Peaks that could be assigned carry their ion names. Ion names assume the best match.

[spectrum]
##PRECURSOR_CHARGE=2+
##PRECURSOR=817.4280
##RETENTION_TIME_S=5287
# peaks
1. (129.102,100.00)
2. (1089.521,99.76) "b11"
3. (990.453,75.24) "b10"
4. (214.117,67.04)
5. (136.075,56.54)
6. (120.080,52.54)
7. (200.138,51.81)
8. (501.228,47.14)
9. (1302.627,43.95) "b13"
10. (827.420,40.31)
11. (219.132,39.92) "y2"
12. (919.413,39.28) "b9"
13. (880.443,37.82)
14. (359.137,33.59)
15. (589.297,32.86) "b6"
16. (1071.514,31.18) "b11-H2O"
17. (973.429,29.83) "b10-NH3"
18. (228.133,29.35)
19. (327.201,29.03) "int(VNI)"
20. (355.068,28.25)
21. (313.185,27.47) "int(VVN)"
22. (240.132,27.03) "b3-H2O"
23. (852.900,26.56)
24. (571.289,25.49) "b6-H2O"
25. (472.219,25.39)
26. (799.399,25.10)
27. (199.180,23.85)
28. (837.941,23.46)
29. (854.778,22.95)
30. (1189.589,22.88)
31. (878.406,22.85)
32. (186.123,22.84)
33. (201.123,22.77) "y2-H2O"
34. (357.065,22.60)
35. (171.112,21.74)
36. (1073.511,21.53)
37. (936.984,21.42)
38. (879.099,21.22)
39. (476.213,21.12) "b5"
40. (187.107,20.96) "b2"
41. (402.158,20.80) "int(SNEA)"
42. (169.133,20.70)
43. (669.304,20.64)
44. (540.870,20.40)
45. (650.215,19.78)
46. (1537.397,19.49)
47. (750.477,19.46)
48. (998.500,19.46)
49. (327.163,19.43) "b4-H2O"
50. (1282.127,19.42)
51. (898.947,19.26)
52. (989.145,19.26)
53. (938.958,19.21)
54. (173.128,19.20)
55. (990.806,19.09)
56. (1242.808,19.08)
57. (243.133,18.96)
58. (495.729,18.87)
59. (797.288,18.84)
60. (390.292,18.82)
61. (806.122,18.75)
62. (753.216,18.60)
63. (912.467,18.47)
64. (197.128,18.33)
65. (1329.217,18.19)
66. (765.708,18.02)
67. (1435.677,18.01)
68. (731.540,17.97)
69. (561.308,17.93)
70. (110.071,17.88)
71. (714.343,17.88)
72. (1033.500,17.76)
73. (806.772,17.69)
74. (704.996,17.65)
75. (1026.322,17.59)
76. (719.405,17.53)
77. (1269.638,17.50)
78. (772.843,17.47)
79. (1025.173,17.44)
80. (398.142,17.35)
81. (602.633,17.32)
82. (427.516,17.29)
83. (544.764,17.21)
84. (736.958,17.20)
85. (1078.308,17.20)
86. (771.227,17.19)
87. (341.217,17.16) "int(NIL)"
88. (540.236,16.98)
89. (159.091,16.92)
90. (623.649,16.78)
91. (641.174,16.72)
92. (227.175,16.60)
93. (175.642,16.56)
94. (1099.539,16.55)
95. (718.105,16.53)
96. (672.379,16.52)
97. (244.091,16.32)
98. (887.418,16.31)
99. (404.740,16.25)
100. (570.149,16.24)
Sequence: VSASMISNEAVVNILS
How sure: very high, 99%
Modified residues: none
Elemental formula: C69H120N18O25S
Monoisotopic mass: 1632.8393 Da
Precursor mass error: +1.3 ppm
Intensity explained: 25%
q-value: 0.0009
Protein match: Endoglin (ENG, P17813)
Position in protein: 416-431
Species: Homo sapiens

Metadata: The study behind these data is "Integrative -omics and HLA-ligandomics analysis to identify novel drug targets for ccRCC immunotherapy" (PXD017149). Organism of origin: Homo sapiens. Conditions of this sample: material: tumor tissue; clinical group: clear cell renal cell carcinoma; extract: HLA class II peptides (Tü39 and L243 immunoprecipitation). Digestion: none; peptides measured without protease treatment. Data were collected with HCD fragmentation on LTQ Orbitrap.